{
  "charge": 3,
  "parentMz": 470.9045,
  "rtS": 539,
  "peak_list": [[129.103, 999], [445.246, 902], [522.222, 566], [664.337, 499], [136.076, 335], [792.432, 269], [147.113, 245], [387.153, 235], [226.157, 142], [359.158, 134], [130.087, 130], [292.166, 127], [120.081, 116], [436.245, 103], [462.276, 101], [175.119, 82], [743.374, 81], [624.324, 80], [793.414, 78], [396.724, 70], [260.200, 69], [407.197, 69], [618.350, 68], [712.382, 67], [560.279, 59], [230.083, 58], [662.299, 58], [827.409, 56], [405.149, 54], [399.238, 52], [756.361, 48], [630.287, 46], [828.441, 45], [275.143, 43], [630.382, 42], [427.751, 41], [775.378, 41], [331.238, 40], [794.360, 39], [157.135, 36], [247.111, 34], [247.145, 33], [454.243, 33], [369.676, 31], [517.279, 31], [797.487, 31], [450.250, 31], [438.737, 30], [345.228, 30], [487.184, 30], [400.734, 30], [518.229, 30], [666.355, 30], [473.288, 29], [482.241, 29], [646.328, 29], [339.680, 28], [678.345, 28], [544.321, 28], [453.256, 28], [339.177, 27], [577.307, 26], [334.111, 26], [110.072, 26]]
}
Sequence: YKDDPKSDMALK, 0.99
Modifications: none
Elemental formula: C61H99N15O21S
Monoisotopic mass: 1409.6861 Da
Mass error: +4.0 ppm
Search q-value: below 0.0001
Protein: Alanine--tRNA ligase (alaS, A0A8S0WYL7)
Protein's organism: Acididesulfobacillus acetoxydans
Peak assignments:
129.103 y1-H2O
130.087 y1-NH3
136.076 imm Y
147.113 y1
226.157 int. PK
260.200 y2
275.143 b2-NH3
292.166 b2
331.238 y3
334.111 int. SDM
359.158 int. KDD
396.724 y7^2
405.149 int. SDMA
407.197 b3
436.245 y8-H2O^2
445.246 y8^2
462.276 y4
522.222 b4
560.279 y10^2
577.307 y5
624.324 y11^2
646.328 y6-H2O
664.337 y6
792.432 y7

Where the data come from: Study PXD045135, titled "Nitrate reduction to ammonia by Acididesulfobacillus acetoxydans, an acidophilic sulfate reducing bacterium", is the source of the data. Taxonomy: Acididesulfobacillus acetoxydans. Sample details: strain: DSM 29876; material: cells; medium: anoxic basal medium with glycerol and yeast extract; time: mid-exponential phase; treatment: nitrate as electron acceptor (20 mM nitrate). Digestion enzyme: trypsin. The instrument was Orbitrap Exploris 480, and the fragmentation method was HCD.